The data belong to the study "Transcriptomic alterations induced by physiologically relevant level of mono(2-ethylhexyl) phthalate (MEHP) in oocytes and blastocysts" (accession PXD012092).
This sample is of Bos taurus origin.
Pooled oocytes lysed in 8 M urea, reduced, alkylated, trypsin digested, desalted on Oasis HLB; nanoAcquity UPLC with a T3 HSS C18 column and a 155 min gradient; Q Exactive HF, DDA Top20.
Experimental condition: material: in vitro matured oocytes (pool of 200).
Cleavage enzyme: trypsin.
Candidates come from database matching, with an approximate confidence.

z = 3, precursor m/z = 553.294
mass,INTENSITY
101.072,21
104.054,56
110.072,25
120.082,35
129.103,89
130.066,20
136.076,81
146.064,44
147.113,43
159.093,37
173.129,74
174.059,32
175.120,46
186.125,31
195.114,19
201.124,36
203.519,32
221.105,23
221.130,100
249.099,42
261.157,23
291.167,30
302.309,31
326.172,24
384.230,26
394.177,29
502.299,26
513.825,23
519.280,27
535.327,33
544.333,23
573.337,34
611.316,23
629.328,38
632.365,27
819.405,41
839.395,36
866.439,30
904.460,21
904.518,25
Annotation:
ion	m/z
y1 +K	147.113
y2 +N	261.157
y3^2 +Q	195.114
y4 +L	502.299
y5 +A	573.337
y7 +DM	819.405
b6	629.328
y1-18	129.103
b6-18	611.316
a2	186.125
int PLD	326.172
imm. Q	101.072
imm. M	104.054
Possible sequences:
1. NVKGETPLDMALQNK: confident, 99%
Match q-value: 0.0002 | Source protein: Palmitoyltransferase (ZDHHC13, A0A3Q1LVW6) | Residues: 247-261 | Species: Bos taurus